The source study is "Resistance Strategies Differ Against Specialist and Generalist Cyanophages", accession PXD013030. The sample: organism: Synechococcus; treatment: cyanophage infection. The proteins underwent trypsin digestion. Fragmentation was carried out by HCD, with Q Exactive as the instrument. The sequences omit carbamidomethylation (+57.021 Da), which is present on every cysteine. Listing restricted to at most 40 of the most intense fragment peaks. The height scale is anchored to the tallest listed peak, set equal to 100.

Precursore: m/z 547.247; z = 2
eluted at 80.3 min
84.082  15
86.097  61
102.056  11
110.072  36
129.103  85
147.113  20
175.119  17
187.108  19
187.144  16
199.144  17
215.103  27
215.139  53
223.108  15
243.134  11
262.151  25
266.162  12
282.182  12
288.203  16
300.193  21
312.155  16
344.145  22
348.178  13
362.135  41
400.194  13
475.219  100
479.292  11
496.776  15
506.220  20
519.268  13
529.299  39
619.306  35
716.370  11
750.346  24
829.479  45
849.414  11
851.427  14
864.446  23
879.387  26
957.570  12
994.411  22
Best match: VDEMLEDSR - very high
Molecular formula: C43H72N12O19S
Calculated monoisotopic mass: 1092.4757 Da
Share of listed intensity explained: 30%
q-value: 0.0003
Order taken from the database: E6-D7
Matched peaks:
84.082  15 (unassigned)
86.097  61 (immonium L/I)
102.056  11 (immonium E)
110.072  36 (unassigned)
129.103  85 (unassigned)
147.113  20 (unassigned)
175.119  17 (y1)
187.108  19 (a2)
187.144  16 (unassigned)
199.144  17 (unassigned)
215.103  27 (b2)
215.139  53 (unassigned)
223.108  15 (unassigned)
243.134  11 (unassigned)
262.151  25 (y2)
266.162  12 (unassigned)
282.182  12 (unassigned)
288.203  16 (unassigned)
300.193  21 (unassigned)
312.155  16 (unassigned)
344.145  22 (b3)
348.178  13 (unassigned)
362.135  41 (unassigned)
400.194  13 (unassigned)
475.219  100 (unassigned)
479.292  11 (unassigned)
496.776  15 (unassigned)
506.220  20 (y4)
519.268  13 (unassigned)
529.299  39 (unassigned)
619.306  35 (y5)
716.370  11 (unassigned)
750.346  24 (y6)
829.479  45 (unassigned)
849.414  11 (unassigned)
851.427  14 (unassigned)
864.446  23 (unassigned)
879.387  26 (y7)
957.570  12 (unassigned)
994.411  22 (y8)